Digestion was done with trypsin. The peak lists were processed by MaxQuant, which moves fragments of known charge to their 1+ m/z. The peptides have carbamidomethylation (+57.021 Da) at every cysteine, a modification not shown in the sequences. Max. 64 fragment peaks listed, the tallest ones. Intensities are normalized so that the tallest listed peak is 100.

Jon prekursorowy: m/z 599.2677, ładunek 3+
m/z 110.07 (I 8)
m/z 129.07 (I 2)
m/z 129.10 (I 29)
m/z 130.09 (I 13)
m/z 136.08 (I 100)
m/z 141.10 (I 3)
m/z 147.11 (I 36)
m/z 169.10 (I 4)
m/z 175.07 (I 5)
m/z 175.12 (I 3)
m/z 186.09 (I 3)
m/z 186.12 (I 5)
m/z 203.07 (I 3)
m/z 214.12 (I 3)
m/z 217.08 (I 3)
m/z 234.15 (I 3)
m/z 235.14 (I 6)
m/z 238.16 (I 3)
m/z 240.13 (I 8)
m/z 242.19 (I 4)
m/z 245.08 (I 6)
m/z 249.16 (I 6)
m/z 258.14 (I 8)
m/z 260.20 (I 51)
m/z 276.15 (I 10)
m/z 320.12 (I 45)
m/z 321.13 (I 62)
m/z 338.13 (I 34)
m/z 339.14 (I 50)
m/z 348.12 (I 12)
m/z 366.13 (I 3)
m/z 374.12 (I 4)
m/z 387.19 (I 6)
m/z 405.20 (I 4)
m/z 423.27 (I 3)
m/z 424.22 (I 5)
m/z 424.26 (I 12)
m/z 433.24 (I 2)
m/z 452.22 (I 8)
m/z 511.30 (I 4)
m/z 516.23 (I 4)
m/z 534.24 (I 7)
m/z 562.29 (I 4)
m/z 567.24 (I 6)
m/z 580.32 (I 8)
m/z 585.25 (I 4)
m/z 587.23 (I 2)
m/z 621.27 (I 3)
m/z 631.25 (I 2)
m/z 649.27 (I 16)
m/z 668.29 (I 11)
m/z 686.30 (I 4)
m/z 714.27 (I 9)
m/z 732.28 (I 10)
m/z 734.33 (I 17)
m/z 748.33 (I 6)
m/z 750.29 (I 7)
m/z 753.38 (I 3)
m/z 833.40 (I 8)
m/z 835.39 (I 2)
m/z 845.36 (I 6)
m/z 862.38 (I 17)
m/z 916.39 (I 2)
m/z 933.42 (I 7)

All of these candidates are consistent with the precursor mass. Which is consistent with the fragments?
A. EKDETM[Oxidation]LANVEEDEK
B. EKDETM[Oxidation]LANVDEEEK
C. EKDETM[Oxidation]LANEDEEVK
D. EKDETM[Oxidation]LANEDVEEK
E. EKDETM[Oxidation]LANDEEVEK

EKDETM[Oxidation]LANVDEEEK (B). Count the b and y ions that match: 8 for A, 10 for B, 6 for C, 8 for D and 7 for E.

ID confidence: 99%
Identified fragments: y1 147.11; y2 276.15; y3 405.20; y4 534.24; y5 649.27; y6 748.33; y7 862.38; y8 933.42; b2 258.14; b6 750.29; y1-H2O 129.10; y1-NH3 130.09; y3-H2O 387.19; y4-H2O 516.23; b2-H2O 240.13; b5-H2O 585.25; b6-CH4SO 686.30; b6-H2O 732.28; internal DEE 374.12